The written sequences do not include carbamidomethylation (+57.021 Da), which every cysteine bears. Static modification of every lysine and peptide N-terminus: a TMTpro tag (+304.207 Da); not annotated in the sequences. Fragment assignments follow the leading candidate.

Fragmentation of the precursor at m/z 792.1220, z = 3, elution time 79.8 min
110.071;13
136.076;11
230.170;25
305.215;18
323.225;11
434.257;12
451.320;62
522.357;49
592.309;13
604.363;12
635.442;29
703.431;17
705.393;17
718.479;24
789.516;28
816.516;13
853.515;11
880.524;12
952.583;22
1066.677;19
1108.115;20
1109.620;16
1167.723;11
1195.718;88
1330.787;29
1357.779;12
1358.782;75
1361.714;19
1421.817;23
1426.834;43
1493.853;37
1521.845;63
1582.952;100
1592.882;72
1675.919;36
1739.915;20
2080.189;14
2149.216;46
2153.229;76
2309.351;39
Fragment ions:
451.320 → y1 +K
522.357 → y2 +A
635.442 → y3 +L
853.515 → y5 +AM[Oxidation]
1066.677 → b4
1195.718 → b5 +E
1358.782 → b6 +Y
1521.845 → b7 +Y
1592.882 → b8 +A
1739.915 → b9 +M[Oxidation]
718.479 → y4-CH4SO
789.516 → y5-CH4SO
952.583 → y6-CH4SO
1675.919 → b9-CH4SO
1167.723 → a5
1330.787 → a6
1493.853 → a7
136.076 → Y immonium
305.215 → intact tag
What it could be: {"KSEIEYYAM[Oxidation]LAK": 0.99}
Modifications: oxidation on M9
Calculated mass: 2373.3436 Da
Bond coverage: 8 of 11
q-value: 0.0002
Measured neutral mass: 2373.344 Da

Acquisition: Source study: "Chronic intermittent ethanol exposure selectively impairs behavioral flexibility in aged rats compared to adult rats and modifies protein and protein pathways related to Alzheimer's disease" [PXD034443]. The sample was prepared from Rattus norvegicus. The sample: material: hippocampus; time: young adult (8 weeks old at start); tmt mix: ethanol gavage and water gavage rats; fraction: 9. Digestion enzyme: trypsin. Spectra were acquired on Q Exactive HF.